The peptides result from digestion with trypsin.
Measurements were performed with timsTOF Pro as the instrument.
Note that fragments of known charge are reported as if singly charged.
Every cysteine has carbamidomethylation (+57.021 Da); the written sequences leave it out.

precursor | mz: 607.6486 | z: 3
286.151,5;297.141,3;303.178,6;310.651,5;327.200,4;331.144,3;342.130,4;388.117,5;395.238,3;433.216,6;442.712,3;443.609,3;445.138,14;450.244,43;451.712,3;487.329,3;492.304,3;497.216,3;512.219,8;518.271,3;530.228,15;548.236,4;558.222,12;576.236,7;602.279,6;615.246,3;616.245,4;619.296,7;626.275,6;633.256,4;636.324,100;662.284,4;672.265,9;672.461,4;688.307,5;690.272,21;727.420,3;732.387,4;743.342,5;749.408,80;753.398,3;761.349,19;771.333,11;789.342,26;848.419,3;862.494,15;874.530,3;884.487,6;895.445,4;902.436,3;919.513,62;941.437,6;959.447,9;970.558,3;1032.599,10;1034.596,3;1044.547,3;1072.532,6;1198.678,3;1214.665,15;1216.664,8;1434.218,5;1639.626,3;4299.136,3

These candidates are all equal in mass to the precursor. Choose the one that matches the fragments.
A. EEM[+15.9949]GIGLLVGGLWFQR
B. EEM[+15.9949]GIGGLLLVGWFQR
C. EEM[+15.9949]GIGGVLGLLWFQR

Answer: C (EEM[+15.9949]GIGGVLGLLWFQR). Matches (b and y ions) = 7 for A, 6 for B and 14 for C.

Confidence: 99%
Assigned peaks: 636.324 is y4; 749.408 is y5; 919.513 is y7; 450.244 is y3; 789.342 is b8; 690.272 is b7; 761.349 is a8; 862.494 is y6; 445.138 is b4-H2O; 558.222 is b5-H2O; 771.333 is b8-H2O; 1032.599 is y8; 672.265 is b7-H2O; 959.447 is b10; 576.236 is b5; 619.296 is y4-NH3; 941.437 is b10-H2O; 626.275 is b7-CH4SO; 303.178 is y2; 433.216 is y3-NH3; 1072.532 is b11; 388.117 is b3-H2O; 286.151 is y2-NH3; 327.200 is int. IGGV; 633.256 is b6; 732.387 is y5-NH3; 895.445 is b10-CH4SO; 342.130 is b3-CH4SO; 548.236 is a5; 662.284 is a7; 615.246 is b6-H2O; 902.436 is b9